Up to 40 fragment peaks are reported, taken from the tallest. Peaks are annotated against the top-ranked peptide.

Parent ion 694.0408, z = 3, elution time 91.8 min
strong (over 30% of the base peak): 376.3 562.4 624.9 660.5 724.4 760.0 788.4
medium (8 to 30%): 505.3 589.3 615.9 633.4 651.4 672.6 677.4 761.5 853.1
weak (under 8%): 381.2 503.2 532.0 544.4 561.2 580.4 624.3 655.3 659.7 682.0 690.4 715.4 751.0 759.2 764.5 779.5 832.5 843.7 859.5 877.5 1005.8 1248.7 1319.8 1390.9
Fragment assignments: 376.3 = y(1); 505.3 = y(2); 562.4 = y(3); 633.4 = y(4); 690.4 = y(5); 761.5 = y(6); 381.2 = y(6) 2+; 832.5 = y(7); 677.4 = b(4); 764.5 = b(5); 877.5 = b(6); 1005.8 = b(7); 532.0 = b(8) 2+; 589.3 = b(9) 2+; 1248.7 = b(10); 624.9 = b(10) 2+; 1319.8 = b(11); 660.5 = b(11) 2+; 1390.9 = b(12); 724.4 = b(13) 2+; 760.0 = b(14) 2+; 788.4 = b(15) 2+; 853.1 = b(16) 2+; 544.4 = y(3)-H2O; 672.6 = y(5)-H2O; 859.5 = b(6)-H2O; 580.4 = b(9)-H2O 2+; 615.9 = b(10)-H2O 2+; 651.4 = b(11)-H2O 2+; 715.4 = b(13)-H2O 2+; 751.0 = b(14)-H2O 2+; 779.5 = b(15)-H2O 2+
Assignment: (tmt)-LGNYSLQGDAAAGAGEK(tmt), probability 0.99
Modifications: a TMT 6/10/11-plex tag on the N-terminus and a TMT 6/10/11-plex tag on K17 | Elemental formula: C84[13C]8H148N22[15N]2O30 | Mass error: +0.2 ppm | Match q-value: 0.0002 | Organism: Paratrimastix pyriformis | Order not shown by the fragments: L1-Y4

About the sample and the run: Origin (species): Paratrimastix pyriformis. Conditions of this sample: material: cells; tmt channels: differential centrifugation subcellular fractions (LOPIT). Protease used: trypsin. Recorded with CID fragmentation (instrument: Orbitrap Fusion). MS2 resolution: low (0.5 m/z tolerance).